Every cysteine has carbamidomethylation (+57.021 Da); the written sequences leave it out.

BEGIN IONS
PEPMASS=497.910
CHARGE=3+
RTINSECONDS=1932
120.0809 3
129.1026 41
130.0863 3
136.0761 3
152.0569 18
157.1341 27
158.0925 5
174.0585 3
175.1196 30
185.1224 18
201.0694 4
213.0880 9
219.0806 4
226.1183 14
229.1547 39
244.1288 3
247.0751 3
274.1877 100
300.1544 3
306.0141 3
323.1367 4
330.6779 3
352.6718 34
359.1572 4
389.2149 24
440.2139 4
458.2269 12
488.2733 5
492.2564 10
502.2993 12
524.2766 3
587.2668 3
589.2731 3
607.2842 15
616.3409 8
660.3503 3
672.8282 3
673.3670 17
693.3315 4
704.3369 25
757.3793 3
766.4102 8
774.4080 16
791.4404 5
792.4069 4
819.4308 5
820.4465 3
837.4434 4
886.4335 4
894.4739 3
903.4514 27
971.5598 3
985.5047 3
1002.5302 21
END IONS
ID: MDDKVETGNIDVR
Conf.: 0.99
Molecular formula: C60H102N18O24S
Monoisotopic mass: 1490.7035 Da
Bonds covered: 10 of 12
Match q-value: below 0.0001
Species: Brucella abortus
Order not fixed by the main ion series: M1-D2, D3-K4
Identified fragments:
158.0925,y_1-NH3
175.1196,y_1
219.0806,a_2
244.1288,int(DK)
247.0751,b_2
274.1877,y_2
359.1572,int(DDK)
389.2149,y_3
458.2269,int(DDKV)
502.2993,y_4
589.2731,b_5
616.3409,y_5
673.3670,y_6
757.3793,y_7-NH3
774.4080,y_7
886.4335,y_8-NH3
903.4514,y_8
985.5047,y_9-NH3
1002.5302,y_9

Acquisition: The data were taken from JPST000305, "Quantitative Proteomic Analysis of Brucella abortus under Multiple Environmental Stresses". The sample is from Brucella abortus. Sample details: strain: 104-M; material: cells. The proteins underwent trypsin digestion. The measurements were made on Q Exactive.